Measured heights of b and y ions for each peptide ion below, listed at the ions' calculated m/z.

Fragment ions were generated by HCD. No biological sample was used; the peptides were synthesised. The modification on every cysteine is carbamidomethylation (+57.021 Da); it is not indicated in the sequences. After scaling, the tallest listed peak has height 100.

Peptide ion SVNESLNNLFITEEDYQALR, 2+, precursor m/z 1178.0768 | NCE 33
175.119:19 [y1]
187.108:8 [b2]
288.203:6 [y2]
301.151:13 [b3]
359.240:12 [y3]
430.193:10 [b4]
487.299:9 [y4]
517.225:4 [b5]
630.309:3 [b6]
650.362:56 [y5]
744.352:2 [b7]
765.389:18 [y6]
858.395:3 [b8]
894.432:19 [y7]
971.479:7 [b9]
1023.474:25 [y8]
1118.548:2 [b10]
1124.522:99 [y9]
1237.606:73 [y10]
1384.674:100 [y11]
1497.758:30 [y12]
1611.801:23 [y13]
1725.844:30 [y14]
1838.928:8 [y15]
1925.960:8 [y16]

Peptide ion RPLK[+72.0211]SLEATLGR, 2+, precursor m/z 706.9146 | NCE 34
175.119:63 [y1]
232.140:12 [y2]
254.161:6 [b2]
345.224:5 [y3]
367.245:4 [b3]
384.242:3 [b6^2]
446.272:6 [y4]
448.764:6 [b7^2]
484.282:8 [b8^2]
517.309:53 [y5]
534.806:7 [b9^2]
567.361:5 [b4]
619.859:3 [b11^2]
628.864:16 [y11^2]
646.352:7 [y6]
654.393:4 [b5]
759.436:9 [y7]
767.477:13 [b6]
846.468:23 [y8]
896.520:51 [b7]
967.557:20 [b8]
1046.584:21 [y9]
1068.605:41 [b9]
1159.668:16 [y10]
1181.689:22 [b10]
1238.710:35 [b11]
1256.721:100 [y11]

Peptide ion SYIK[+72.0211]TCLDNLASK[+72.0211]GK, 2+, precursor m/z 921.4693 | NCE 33
147.113:16 [y1]
204.134:40 [y2]
251.103:100 [b2]
364.187:23 [b3]
404.250:47 [y3]
491.282:84 [y4]
562.320:61 [y5]
564.303:14 [b4]
665.350:5 [b5]
675.404:22 [y6]
789.446:39 [y7]
904.473:42 [y8]
1017.557:31 [y9]

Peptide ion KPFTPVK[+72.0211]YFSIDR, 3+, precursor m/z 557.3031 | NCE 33
175.119:50 [y1]
226.155:6 [b2]
290.146:7 [y2]
319.169:1 [y5^2]
373.223:6 [b3]
403.230:17 [y3]
435.758:8 [b7^2]
474.271:36 [b4]
490.262:81 [y4]
500.759:2 [y7^2]
571.324:4 [b5]
598.819:2 [y9^2]
637.330:94 [y5]
670.392:34 [b6]
800.394:100 [y6]
870.508:24 [b7]
1000.510:23 [y7]
1033.572:11 [b8]
1196.631:2 [y9]

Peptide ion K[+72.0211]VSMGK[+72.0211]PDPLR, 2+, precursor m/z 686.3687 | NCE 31
175.119:15 [y1]
288.203:2 [y2]
300.192:28 [b2]
385.256:67 [y3]
387.224:31 [b3]
399.229:9 [y6^2]
427.740:3 [y7^2]
500.283:4 [y4]
518.264:3 [b4]
536.776:1 [y9^2]
542.771:2 [b9^2]
575.286:3 [b5]
586.311:1 [y10^2]
597.336:44 [y5]
775.402:2 [b6]
797.452:3 [y6]
854.473:31 [y7]
985.514:14 [y8]
1072.546:100 [y9]
1171.614:11 [y10]

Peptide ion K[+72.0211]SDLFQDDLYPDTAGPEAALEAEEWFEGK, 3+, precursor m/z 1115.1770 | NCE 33
147.113:21 [y1]
204.134:82 [y2]
288.155:19 [b2]
333.177:50 [y3]
403.182:73 [b3]
480.245:100 [y4]
516.266:44 [b4]
663.335:27 [b5]
666.325:71 [y5]
791.393:20 [b6]
795.367:45 [y6]
803.375:6 [y14^2]
906.420:21 [b7]
924.410:53 [y7]
975.442:5 [y18^2]
995.447:89 [y8]
1021.447:41 [b8]
1023.968:10 [y19^2]
1105.500:9 [y20^2]
1124.490:82 [y9]
1134.531:25 [b9]
1237.573:72 [y10]
1297.595:27 [b10]
1308.611:72 [y11]
1379.648:34 [y12]
1508.690:16 [y13]
1605.743:44 [y14]
1662.765:36 [y15]
1733.802:10 [y16]

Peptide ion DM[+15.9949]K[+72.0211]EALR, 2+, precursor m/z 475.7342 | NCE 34
175.119:100 [y1]
288.203:18 [y2]
359.240:22 [y3]
463.186:10 [b3]
488.283:63 [y4]
663.265:47 [b5]
688.399:18 [y5]

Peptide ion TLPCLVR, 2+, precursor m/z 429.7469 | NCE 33
175.119:42 [y1]
215.139:14 [b2]
274.155:2 [y4^2]
274.187:4 [y2]
322.681:39 [y5^2]
387.271:17 [y3]
547.302:53 [y4]
644.355:100 [y5]

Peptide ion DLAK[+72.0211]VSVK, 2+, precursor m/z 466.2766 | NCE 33
147.113:36 [y1]
229.118:39 [b2]
246.181:11 [y2]
300.155:3 [b3]
316.703:2 [y5^2]
333.213:40 [y3]
352.221:5 [y6^2]
432.282:38 [y4]
500.271:2 [b4]
599.340:6 [b5]
632.398:39 [y5]
703.435:100 [y6]

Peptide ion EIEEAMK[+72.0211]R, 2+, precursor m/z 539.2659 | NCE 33
175.119:28 [y1]
243.134:23 [b2]
289.160:8 [y4^2]
372.177:4 [b3]
375.235:28 [y2]
506.276:46 [y3]
577.313:73 [y4]
706.355:55 [y5]
835.398:100 [y6]
948.482:3 [y7]

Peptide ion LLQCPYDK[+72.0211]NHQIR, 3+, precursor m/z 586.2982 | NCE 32
175.119:33 [y1]
227.175:13 [b2]
277.164:4 [y4^2]
288.203:9 [y2]
334.185:1 [y5^2]
355.234:8 [b3]
416.262:6 [y3]
434.243:6 [y6^2]
491.757:2 [y7^2]
515.265:5 [b4]
553.320:10 [y4]
573.289:12 [y8^2]
621.815:100 [y9^2]
667.363:15 [y5]
791.888:3 [b12^2]
867.480:7 [y6]
982.506:11 [y7]
1145.570:5 [y8]
1242.623:16 [y9]

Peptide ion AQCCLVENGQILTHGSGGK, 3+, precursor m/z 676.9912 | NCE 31
131.081:4 [y3^2]
147.113:100 [y1]
200.103:48 [b2]
204.134:5 [y2]
261.156:14 [y3]
271.638:7 [y6^2]
348.188:31 [y4]
360.134:33 [b3]
378.704:16 [y8^2]
405.209:46 [y5]
542.268:42 [y6]
584.807:8 [y12^2]
633.248:16 [b5]
643.316:57 [y7]
698.863:9 [y14^2]
755.405:10 [y15^2]
756.400:65 [y8]
835.420:29 [y16^2]
869.484:17 [y9]
915.435:11 [y17^2]
997.543:2 [y10]
1032.424:2 [b9]
1054.564:21 [y11]
1168.607:14 [y12]
1297.650:6 [y13]
1396.718:7 [y14]

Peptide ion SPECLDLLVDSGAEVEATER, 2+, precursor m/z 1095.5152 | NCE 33
175.119:88 [y1]
185.092:29 [b2]
314.135:42 [b3]
702.276:27 [b6]
815.360:27 [b7]
1048.491:96 [y10]
1163.517:95 [y11]
1262.586:100 [y12]
1375.670:87 [y13]
1603.781:40 [y15]

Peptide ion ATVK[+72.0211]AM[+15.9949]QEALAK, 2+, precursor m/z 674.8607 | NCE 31
147.113:100 [y1]
173.092:18 [b2]
218.150:40 [y2]
272.160:15 [b3]
331.234:10 [y3]
402.271:8 [y4]
472.277:6 [b4]
509.747:2 [b9^2]
531.314:11 [y5]
539.284:19 [y9^2]
543.314:2 [b5]
588.818:1 [y10^2]
659.372:11 [y6]
806.408:23 [y7]
818.408:3 [b7]
877.445:23 [y8]
1077.561:18 [y9]
1176.629:6 [y10]